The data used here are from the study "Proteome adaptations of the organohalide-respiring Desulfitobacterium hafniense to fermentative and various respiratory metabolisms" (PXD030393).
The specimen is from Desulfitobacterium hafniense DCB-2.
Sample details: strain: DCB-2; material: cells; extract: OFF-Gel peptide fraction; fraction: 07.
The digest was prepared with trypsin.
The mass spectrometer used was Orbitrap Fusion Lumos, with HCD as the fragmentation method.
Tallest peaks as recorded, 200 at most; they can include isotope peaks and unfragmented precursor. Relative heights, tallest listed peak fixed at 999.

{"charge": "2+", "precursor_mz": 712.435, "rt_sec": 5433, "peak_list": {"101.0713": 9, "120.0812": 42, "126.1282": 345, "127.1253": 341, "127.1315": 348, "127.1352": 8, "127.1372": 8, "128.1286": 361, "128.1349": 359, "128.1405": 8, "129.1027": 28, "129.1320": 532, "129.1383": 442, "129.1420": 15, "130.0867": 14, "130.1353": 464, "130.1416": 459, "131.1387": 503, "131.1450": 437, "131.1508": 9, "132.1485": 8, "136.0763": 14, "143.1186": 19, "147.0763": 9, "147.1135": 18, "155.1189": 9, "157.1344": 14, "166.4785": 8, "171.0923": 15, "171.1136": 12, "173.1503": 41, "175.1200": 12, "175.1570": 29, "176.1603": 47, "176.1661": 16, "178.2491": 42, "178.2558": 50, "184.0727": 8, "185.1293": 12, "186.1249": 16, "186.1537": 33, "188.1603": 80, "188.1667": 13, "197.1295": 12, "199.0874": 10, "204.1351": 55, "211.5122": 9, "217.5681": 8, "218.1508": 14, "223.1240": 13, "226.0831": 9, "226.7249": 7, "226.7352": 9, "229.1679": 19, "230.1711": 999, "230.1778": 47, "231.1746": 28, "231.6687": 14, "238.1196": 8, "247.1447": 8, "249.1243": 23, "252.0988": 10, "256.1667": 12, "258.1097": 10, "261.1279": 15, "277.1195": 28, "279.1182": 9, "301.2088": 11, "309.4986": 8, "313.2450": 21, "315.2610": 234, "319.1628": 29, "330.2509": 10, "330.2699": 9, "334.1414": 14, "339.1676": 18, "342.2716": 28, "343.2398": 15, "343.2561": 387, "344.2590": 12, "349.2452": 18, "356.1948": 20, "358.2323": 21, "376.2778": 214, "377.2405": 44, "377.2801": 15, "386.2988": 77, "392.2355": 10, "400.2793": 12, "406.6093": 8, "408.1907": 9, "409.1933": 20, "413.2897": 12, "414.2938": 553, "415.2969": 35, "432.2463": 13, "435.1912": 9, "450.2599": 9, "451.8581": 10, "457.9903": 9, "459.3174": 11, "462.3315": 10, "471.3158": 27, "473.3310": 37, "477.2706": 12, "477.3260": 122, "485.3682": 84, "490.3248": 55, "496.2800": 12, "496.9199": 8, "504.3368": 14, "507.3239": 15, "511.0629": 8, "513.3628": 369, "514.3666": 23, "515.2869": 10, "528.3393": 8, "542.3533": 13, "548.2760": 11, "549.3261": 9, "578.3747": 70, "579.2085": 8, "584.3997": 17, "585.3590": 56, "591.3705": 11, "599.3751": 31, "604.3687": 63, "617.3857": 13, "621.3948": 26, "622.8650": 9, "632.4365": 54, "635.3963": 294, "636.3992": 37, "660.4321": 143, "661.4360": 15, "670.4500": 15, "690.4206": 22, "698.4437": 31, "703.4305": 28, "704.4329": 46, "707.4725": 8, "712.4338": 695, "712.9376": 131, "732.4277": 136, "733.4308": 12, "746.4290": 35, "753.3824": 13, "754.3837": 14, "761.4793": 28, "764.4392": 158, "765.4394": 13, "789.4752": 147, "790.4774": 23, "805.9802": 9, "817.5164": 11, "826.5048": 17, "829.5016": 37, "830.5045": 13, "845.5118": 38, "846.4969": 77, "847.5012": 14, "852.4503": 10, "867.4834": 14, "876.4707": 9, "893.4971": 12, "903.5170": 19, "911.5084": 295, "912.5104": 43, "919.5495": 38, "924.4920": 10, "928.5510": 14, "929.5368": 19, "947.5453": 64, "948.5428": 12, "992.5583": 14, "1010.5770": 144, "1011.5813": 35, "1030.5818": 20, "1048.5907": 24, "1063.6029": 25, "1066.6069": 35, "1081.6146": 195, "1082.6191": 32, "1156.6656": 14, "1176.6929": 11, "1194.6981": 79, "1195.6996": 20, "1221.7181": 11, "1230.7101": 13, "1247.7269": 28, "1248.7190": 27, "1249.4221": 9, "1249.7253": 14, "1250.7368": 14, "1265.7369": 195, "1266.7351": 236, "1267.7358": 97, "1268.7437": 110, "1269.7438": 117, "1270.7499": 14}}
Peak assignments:
376.2778	y1 +K(+229.16)
477.3260	y2 +T
578.3747	y3 +T
635.3963	y4 +G
764.4392	y5 +E
911.5084	y6 +F
1010.5770	y7 +V
1081.6146	y8 +A
343.2561	b1 +(+229.16)-L
414.2938	b2 +A
513.3628	b3 +V
660.4321	b4 +F
789.4752	b5 +E
846.4969	b6 +G
947.5453	b7 +T
1048.5907	b8 +T
459.3174	y2-H2O
617.3857	y4-H2O
746.4290	y5-H2O
893.4971	y6-H2O
992.5583	y7-H2O
1063.6029	y8-H2O
929.5368	b7-H2O
1030.5818	b8-H2O
315.2610	a1
386.2988	a2
485.3682	a3
632.4365	a4
761.4793	a5
919.5495	a7
703.4305	p-H2O^2
712.4338	p^2
143.1186	internal AV-CO
171.1136	internal AV
247.1447	internal VF
249.1243	internal FE-CO
277.1195	internal FE
334.1414	internal FEG
435.1912	internal FEGT
120.0812	imm F
230.1711	cleaved tag
126.1282	tag reporter
127.1253	tag reporter
127.1315	tag reporter
127.1352	tag reporter
127.1372	tag reporter
128.1286	tag reporter
128.1349	tag reporter
128.1405	tag reporter
129.1320	tag reporter
129.1383	tag reporter
129.1420	tag reporter
130.1353	tag reporter
130.1416	tag reporter
131.1387	tag reporter
131.1450	tag reporter
131.1508	tag reporter
132.1485	tag reporter iso1
231.1746	cleaved tag iso1
344.2590	b1 iso1
377.2801	y1 iso1
415.2969	b2 iso1
514.3666	b3 iso1
636.3992	y4 iso1
661.4360	b4 iso1
712.9376	p^2 iso1
765.4394	y5 iso1
790.4774	b5 iso1
847.5012	b6 iso1
912.5104	y6 iso1
948.5428	b7 iso1
1011.5813	y7 iso1
1082.6191	y8 iso1
Best hit: (+229.16)-LAVFEGTTK(+229.16) (secure, 99%)
Modified residues: a TMT 6/10/11-plex tag on the N-terminus and a TMT 6/10/11-plex tag on K9
Monoisotopic mass: 1422.8488 Da
Intensity explained: 77%
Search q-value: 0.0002
Protein: Putative transcriptional regulator (Dhaf_4703, B8FXU7)
Protein positions: 198-206
Organism: Desulfitobacterium hafniense
Neutral mass: 1422.855 Da
Order taken from the database: none